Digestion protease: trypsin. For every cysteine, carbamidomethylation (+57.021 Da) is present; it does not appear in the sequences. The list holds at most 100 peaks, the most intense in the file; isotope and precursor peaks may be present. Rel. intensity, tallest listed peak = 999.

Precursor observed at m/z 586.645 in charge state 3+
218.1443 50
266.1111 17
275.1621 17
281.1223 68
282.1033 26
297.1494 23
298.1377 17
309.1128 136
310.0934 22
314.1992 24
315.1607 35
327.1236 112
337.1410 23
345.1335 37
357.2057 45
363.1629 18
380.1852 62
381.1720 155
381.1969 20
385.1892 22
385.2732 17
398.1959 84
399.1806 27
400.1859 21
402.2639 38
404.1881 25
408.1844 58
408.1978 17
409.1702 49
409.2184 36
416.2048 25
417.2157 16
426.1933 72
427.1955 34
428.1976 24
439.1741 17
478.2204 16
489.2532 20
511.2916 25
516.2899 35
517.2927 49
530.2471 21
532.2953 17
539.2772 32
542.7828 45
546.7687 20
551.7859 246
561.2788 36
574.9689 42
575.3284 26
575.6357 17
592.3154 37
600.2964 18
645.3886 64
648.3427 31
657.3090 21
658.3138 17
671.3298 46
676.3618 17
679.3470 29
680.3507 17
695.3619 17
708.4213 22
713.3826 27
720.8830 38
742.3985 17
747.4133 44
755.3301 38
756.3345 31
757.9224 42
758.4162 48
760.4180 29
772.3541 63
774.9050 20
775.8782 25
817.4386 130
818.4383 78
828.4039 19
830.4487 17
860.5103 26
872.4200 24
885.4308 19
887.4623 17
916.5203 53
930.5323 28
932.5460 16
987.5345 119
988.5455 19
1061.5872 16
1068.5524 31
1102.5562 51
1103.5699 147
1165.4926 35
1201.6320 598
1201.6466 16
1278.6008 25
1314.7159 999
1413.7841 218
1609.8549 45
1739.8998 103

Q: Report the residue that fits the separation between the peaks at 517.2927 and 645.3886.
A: The peaks are 128.0959 apart, matching lysine (K) with residue mass 128.0950.

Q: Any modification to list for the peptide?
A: Modifications to report: none.

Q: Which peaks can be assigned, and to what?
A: 1314.7159 [y13], 551.7859 [y11²⁺], 1413.7841 [y14], 817.4386 [y8], 987.5345 [y10], 327.1236 [b3-H2O], 818.4383 [y8 isotope], 426.1933 [b4-H2O], 645.3886 [y6], 1102.5562 [y11], 218.1443 [y2], 517.2927 [y5], 542.7828 [y11-H2O²⁺], 757.9224 [y15²⁺], 402.2639 [y4], 345.1335 [b3], 592.3154 [y12-H2O²⁺], 409.2184 [y8²⁺], 427.1955 [b4-H2O isotope], 539.2772 [b5-H2O], 760.4180 [y7], 930.5323 [y9], 314.1992 [y6-H2O²⁺], 988.5455 [y10 isotope], 828.4039 [b8], 742.3985 [y7-H2O], 1201.6466 [y12]

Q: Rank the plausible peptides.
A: ENTVIVDGLGDKDAIAK
Estimated confidence: 99%

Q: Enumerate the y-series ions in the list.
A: y2, y4, y5, y6, y7, y8, y9, y10, y11, y12, y13, y14 and y15.

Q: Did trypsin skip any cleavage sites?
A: No cut occurred after K12, so the count is 1.